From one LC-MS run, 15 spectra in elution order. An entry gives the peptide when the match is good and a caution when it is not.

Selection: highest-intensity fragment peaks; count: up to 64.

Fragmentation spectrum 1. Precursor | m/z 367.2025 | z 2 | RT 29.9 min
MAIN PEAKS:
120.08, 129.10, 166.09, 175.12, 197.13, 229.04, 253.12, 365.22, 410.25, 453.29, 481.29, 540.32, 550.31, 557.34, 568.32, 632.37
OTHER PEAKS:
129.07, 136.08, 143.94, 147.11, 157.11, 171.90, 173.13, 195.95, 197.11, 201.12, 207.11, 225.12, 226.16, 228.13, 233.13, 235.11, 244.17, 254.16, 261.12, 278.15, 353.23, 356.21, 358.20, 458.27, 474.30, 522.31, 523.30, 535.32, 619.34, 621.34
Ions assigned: 120.08 imm F, 129.07 int. GA, 166.09 y1, 197.13 int. PV, 228.13 int. VGA, 235.11 y2-H2O, 253.12 y2, 254.16 b2, 353.23 b3, 358.20 prec-H2O^2, 410.25 b4, 453.29 a5, 481.29 b5, 540.32 a6, 550.31 b6-H2O, 568.32 b6
Plausible peptides:
  RPVGASF, probability 95%

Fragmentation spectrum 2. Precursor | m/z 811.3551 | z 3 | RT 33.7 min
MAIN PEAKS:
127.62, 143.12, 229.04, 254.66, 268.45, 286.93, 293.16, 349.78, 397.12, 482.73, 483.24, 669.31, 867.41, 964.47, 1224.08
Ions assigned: 482.73 y8^2, 483.24 y8^2 iso1, 669.31 y5, 867.41 y7, 964.47 y8
Plausible peptides:
  SPSQNSQQSFDSSSPPTPQC[Carbamidomethyl]HK via the M+1 peak, probability 50%
  SPSQN[Deamidated]SQQSFDSSSPPTPQC[Carbamidomethyl]HK, probability 5%
  none of these, probability 45%
Deamidation and a 13C precursor both add about 1 Da.

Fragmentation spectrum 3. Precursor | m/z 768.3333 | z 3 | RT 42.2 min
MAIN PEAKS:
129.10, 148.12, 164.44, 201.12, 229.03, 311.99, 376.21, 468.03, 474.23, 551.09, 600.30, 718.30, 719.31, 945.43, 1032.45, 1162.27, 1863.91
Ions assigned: 201.12 a2, 474.23 y4, 600.30 b6, 718.30 y6, 945.43 y9, 1032.45 y10
Plausible peptides:
  DLN[Deamidated]KGAPSQDDESGGIEDSPDR, probability 60%
  none of these, probability 40%

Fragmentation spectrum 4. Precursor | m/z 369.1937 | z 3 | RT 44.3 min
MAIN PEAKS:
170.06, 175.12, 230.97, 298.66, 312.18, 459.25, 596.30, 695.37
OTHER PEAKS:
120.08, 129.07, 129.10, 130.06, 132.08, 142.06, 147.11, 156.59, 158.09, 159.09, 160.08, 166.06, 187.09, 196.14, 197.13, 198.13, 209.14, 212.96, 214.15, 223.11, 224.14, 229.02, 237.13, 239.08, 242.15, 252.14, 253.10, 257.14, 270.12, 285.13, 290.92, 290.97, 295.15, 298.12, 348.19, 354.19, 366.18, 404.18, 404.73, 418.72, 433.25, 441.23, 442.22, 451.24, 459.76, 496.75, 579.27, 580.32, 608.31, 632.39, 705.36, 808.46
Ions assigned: 120.08 imm F, 156.59 y2^2, 158.09 y1-NH3, 159.09 imm W, 175.12 y1, 209.14 int. VH-CO, 237.13 int. VH, 257.14 int. HF-CO, 270.12 a2, 285.13 int. HF, 295.15 y2-NH3, 298.12 b2, 298.66 y4^2, 312.18 y2, 348.19 y5^2, 404.73 y6^2, 442.22 y3-NH3, 459.25 y3, 579.27 y4-NH3, 596.30 y4, 695.37 y5, 808.46 y6
Plausible peptides:
  WQ[Ammonia-loss]IVHFHR, probability 75%
  none of these, probability 25%

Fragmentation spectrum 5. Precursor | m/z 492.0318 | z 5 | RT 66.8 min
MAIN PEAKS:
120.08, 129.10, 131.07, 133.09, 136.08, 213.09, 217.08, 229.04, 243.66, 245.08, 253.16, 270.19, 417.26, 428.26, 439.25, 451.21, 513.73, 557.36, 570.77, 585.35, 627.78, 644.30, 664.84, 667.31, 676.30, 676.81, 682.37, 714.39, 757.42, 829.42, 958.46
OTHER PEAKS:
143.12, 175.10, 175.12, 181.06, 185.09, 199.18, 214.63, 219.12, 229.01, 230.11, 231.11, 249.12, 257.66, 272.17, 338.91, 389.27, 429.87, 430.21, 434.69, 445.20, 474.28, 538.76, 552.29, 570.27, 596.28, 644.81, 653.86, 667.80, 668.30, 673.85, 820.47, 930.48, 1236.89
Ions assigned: 120.08 imm F, 129.10 y1-H2O, 185.09 int. PD-CO, 213.09 int. PD, 217.08 int. ED-CO, 245.08 int. ED, 253.16 b2-NH3, 257.66 b4^2, 270.19 b2, 389.27 a3, 417.26 b3, 434.69 y7^2, 451.21 y12^3, 513.73 y9^2, 557.36 a5, 570.27 y10^2, 570.77 y10^2 iso1, 585.35 b5, 627.78 y11^2, 667.31 y12-H2O^2, 667.80 y12-NH3^2, 668.30 y12-NH3^2 iso1, 676.30 y12^2, 714.39 b6, 829.42 b7, 958.46 b8
Plausible peptides:
  LRFPAEDEFPDLSAHNN[Deamidated]HM[Oxidation]AK, probability 45%
  LRFPAEDEFPDLSAHN[Deamidated]NHM[Oxidation]AK, probability 40%
  none of these, probability 15%
Too few site-determining ions to place the modification firmly.

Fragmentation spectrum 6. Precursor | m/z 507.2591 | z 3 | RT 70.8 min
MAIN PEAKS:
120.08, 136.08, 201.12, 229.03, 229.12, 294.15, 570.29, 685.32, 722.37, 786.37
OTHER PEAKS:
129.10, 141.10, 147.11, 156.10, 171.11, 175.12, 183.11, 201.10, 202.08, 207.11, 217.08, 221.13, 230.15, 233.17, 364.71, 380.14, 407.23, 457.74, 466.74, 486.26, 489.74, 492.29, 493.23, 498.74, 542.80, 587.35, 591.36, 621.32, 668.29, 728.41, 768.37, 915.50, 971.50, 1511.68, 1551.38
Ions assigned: 120.08 imm F, 136.08 imm Y, 175.12 y1, 207.11 a2, 294.15 a3, 364.71 y6^2, 457.74 y8^2, 486.26 y9^2, 492.29 y4, 542.80 y10^2, 591.36 y5, 728.41 y6, 971.50 y9
Plausible peptides:
  AYSNLGN[Deamidated]AHVFLGR, probability 90%

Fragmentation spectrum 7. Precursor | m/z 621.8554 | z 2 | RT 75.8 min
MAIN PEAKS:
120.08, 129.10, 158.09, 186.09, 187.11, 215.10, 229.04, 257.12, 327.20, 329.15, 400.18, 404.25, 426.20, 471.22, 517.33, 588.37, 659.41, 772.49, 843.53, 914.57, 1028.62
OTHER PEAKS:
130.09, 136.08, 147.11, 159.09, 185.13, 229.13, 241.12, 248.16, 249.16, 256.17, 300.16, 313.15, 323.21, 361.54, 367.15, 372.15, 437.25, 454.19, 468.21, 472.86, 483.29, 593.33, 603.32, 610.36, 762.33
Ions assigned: 129.10 y1-H2O, 130.09 y1-NH3, 147.11 y1, 158.09 int. NA-CO, 185.13 int. AI, 186.09 int. NA, 187.11 a2, 215.10 b2, 248.16 y2, 256.17 int. AAI, 257.12 int. NAA, 327.20 int. AAIA, 329.15 b3, 400.18 b4, 404.25 y3, 454.19 b5-NH3, 471.22 b5, 517.33 y4, 588.37 y5, 659.41 y6, 772.49 y7, 843.53 y8, 914.57 y9
Plausible peptides:
  DVNAAIAAIK[Formyl]TK, probability 90%

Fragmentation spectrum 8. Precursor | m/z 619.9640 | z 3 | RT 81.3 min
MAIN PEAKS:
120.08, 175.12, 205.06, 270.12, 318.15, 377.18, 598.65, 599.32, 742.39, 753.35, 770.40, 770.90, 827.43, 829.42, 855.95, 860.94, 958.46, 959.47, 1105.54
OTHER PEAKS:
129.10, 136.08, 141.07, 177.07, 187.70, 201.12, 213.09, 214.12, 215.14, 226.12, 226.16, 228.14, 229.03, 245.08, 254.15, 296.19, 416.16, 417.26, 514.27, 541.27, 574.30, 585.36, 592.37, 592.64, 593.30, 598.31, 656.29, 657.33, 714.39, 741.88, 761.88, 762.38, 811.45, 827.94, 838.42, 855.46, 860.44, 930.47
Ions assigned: 120.08 imm F, 270.12 y2, 377.18 y7^2, 417.26 b3, 541.27 y5, 585.36 b5, 656.29 y6, 714.39 b6, 753.35 y7, 829.42 b7, 930.47 a8, 958.46 b8, 1105.54 b9
Plausible peptides:
  LRFPAEDEFPDLSAHN, probability 99%

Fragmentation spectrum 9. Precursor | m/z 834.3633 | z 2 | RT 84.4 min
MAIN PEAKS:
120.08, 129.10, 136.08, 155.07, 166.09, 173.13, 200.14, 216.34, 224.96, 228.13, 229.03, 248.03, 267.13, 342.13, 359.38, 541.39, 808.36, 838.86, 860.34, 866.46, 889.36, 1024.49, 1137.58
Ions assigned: 120.08 imm F, 166.09 y1, 200.14 a2, 228.13 b2, 267.13 y2, 342.13 int. DPE, 808.36 y7, 860.34 b8
Plausible peptides:
  NISC[Carbamidomethyl]AAQDPEDLSTF, probability 85%
  none of these, probability 15%

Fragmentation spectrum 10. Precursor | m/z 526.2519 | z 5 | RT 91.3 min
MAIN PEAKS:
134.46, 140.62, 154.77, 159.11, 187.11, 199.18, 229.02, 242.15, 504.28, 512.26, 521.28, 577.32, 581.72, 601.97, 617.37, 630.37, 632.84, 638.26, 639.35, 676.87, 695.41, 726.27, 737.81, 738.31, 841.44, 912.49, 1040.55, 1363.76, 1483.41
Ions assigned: 242.15 int. QI, 504.28 y4, 512.26 y9-NH3^2, 577.32 y10^2, 581.72 b10^2, 617.37 y5, 632.84 y11-NH3^2, 638.26 b11^2, 676.87 y12^2, 726.27 b6, 737.81 b13^2, 738.31 b13^2 iso1, 912.49 y8, 1040.55 y9
Plausible peptides:
  SNHEEEVADLLAQIQASHITVER, carrying a calcium ion in place of two protons (+37.947 Da) at an undetermined site, probability 40%
  none of these, probability 60%

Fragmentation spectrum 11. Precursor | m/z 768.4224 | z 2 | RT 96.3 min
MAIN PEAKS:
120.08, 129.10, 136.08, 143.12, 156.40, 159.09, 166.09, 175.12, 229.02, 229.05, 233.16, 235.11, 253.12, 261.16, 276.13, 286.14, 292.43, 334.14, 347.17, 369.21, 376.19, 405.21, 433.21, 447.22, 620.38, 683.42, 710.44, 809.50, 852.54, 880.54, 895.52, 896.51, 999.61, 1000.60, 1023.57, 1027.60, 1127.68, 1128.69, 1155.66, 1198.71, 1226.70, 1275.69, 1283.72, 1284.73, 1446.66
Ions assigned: 120.08 imm F, 166.09 y1, 233.16 a2, 235.11 y2-H2O, 253.12 y2, 261.16 b2, 276.13 int. FQ, 347.17 int. AFQ, 710.44 b6, 809.50 b7, 852.54 a8, 880.54 b8, 999.61 a9, 1027.60 b9, 1127.68 a10, 1155.66 b10, 1198.71 a11, 1226.70 b11, 1275.69 y12, 1283.72 b12, 1284.73 b12 iso1
Plausible peptides:
  LFPRPVVAFQAGSF, probability 99%

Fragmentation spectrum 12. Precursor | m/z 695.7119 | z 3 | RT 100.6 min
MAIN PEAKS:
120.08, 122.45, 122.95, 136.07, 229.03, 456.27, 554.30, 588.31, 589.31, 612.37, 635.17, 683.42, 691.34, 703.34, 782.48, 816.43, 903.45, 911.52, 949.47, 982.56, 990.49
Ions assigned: 456.27 b8^2, 588.31 y6, 612.37 b5, 683.42 b6, 703.34 y7, 782.48 b7, 816.43 y8, 903.45 y9, 911.52 b8, 982.56 b9, 990.49 y10
Plausible peptides:
  AIEK[Carbamidomethyl]LAVEALSSLDGDLAGR, probability 35%
  [Carbamidomethyl]-AIEKLAVEALSSLDGDLAGR, probability 25%
  AIE[Carbamidomethyl]KLAVEALSSLDGDLAGR, probability 10%
  none of these, probability 30%
Too few site-determining ions to place the modification firmly.

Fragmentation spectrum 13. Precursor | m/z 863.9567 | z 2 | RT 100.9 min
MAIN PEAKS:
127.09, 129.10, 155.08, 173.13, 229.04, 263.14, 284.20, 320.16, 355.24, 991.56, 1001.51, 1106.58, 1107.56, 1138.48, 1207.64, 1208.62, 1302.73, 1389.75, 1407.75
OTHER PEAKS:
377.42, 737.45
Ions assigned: 127.09 int. GP-CO, 155.08 int. GP, 263.14 y2, 284.20 b3, 320.16 y3, 355.24 b4, 991.56 b10, 1106.58 b11, 1207.64 b12, 1302.73 b13-H2O, 1389.75 b14-H2O, 1407.75 b14
Plausible peptides:
  ALVAIGTHDLDTLSGPF, probability 90%

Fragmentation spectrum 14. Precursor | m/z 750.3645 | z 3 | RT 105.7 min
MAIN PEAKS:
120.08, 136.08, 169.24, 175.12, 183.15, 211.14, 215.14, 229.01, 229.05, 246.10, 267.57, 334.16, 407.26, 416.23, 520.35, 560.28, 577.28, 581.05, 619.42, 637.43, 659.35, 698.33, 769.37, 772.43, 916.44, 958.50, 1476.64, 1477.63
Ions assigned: 120.08 imm F, 175.12 y1, 215.14 int. TL, 416.23 y4, 560.28 y6, 659.35 y7, 698.33 b6, 769.37 b7, 772.43 y8, 916.44 b8, 958.50 y10, 1476.64 b13
Plausible peptides:
  HDFLGQAFC[Carbamidomethyl]TLGEIVGSPGSR via the M+1 peak, probability 90%

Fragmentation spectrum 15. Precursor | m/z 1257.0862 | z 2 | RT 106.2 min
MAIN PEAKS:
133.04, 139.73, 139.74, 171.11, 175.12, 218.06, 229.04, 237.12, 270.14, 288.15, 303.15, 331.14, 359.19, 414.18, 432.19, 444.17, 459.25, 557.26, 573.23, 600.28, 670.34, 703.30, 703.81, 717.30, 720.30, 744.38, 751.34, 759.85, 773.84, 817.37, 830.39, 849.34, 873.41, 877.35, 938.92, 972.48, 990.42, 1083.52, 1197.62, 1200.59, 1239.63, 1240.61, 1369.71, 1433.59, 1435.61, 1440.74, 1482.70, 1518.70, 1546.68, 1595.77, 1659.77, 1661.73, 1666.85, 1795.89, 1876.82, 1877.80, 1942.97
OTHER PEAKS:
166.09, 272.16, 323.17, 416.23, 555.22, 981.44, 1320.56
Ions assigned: 133.04 imm C(cam), 166.09 y1, 237.12 y2, 270.14 int. TSV-H2O, 272.16 int. GIT, 288.15 int. TSV, 331.14 int. IC[Carbamidomethyl]G, 359.19 int. GITS, 432.19 int. C[Carbamidomethyl]GIT, 444.17 b4, 557.26 b5, 670.34 b6, 717.30 b12^2, 773.84 b13^2, 817.37 b7, 830.39 b14^2, 938.92 b16^2, 1433.59 b12, 1518.70 a13, 1546.68 b13, 1595.77 b14-CH4SO, 1659.77 b14, 1876.82 b16
Plausible peptides:
  ADQELLM[Oxidation]YSHDNIIC[Carbamidomethyl]GITSVAF, probability 90%

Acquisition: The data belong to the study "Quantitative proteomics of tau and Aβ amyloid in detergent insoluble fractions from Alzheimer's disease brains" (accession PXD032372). The sample is from Homo sapiens. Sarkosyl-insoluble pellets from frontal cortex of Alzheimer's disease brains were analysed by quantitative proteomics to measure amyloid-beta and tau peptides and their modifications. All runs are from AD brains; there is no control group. The digesting enzyme was trypsin. Tandem mass spectra were obtained on Orbitrap Eclipse by means of HCD fragmentation.